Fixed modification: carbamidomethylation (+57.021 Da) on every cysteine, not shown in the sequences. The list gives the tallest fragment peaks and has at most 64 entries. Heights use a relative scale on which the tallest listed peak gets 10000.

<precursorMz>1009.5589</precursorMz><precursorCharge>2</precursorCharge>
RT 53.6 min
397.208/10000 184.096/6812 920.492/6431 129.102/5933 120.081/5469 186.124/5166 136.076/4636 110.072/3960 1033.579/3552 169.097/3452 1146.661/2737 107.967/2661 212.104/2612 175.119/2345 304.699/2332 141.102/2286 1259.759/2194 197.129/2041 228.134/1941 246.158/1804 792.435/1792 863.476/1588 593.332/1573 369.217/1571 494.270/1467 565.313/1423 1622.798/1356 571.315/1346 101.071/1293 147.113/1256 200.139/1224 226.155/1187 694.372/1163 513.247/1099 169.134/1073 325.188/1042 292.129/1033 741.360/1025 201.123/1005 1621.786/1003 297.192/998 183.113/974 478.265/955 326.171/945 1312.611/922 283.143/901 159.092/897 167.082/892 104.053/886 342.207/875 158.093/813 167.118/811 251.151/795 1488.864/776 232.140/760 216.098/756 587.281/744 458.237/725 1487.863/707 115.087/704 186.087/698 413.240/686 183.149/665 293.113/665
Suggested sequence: GMGTALK[+100.0160]LLLGAGAVAYGVR, probability 99%
Mods: succinylation on K7; Formula: C90H152N24O26S; Bonds covered: 10 of 19; Precursor neutral mass: 2017.103 Da; Order taken from the database: G1-L6, G13-V15, Y17-V19
Explained peaks: 920.49 y10, 136.08 imm(Y), 1033.58 y11, 1146.66 y12, 175.12 y1, 1259.76 y13, 228.13 internal GAV, 792.44 y8, 863.48 y9, 494.27 y4, 565.31 y5, 513.25 b6-H2O, 292.13 internal AYG, 741.36 b7-H2O, 104.05 imm(M), 158.09 y1-NH3, 1488.86 y14 M+1, 1487.86 y14, 186.09 internal GAG, 413.24 internal ALK[+100.0160]

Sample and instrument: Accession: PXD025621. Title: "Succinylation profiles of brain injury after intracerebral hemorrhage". The sample is from Mus musculus. Conditions of this sample: strain: C57BL/6; material: brain tissue; treatment: sham (saline injection); time: 3 days after surgery; extract: succinyllysine-enriched peptides. Proteins were subjected to digestion with trypsin. Measured on Q Exactive HF (HCD).